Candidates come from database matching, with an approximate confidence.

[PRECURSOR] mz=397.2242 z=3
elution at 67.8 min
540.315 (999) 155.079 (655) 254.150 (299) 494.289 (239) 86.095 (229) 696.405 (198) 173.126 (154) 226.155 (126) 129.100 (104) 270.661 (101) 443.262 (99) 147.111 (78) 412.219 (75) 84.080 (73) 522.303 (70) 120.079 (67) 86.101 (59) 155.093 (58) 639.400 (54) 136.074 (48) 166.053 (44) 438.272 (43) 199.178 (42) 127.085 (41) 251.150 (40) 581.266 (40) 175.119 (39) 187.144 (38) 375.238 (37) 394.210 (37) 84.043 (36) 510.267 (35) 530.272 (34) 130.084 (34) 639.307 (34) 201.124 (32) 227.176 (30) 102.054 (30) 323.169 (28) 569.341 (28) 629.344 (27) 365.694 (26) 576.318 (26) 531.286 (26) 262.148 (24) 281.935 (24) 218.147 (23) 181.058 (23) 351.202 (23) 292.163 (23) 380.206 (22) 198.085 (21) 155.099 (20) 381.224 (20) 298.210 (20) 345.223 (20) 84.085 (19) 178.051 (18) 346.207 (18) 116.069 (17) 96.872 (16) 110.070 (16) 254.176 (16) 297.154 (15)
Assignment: [Gln->pyro-Glu]-QRIEEIYKK
Assignment confidence: 90%
Other possibilities: nothing close
PTMs: cyclisation to pyroglutamate on the N-terminus; Formula: C54H88N14O16; Theoretical neutral mass: 1188.6503 Da; Explained intensity: 13%; Bonds covered: 5 of 8; Measured neutral mass: 1188.651 Da; Stretches of unproven order: Q1-I3, Y7-K8
Peak annotations:
- y1, 147.111
- y3, 438.272
- b3, 381.224
- b4, 510.267
- b5, 639.307
- y1-NH3, 130.084
- a1, 84.043
- imm. K-NH3, 84.080
- imm. L/I, 86.095
- imm. E, 102.054
- imm. Y, 136.074

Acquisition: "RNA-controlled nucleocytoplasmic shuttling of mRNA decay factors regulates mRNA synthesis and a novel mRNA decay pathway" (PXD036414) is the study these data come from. Derived from Saccharomyces cerevisiae. Conditions of this sample: treatment: anti-FLAG pull-down (bait Xrn1-FLAG); extract: SDS-PAGE in-gel tryptic digest. The protein sample was treated with trypsin for digestion. For these measurements the instrument was Q Exactive and fragmentation was done by HCD.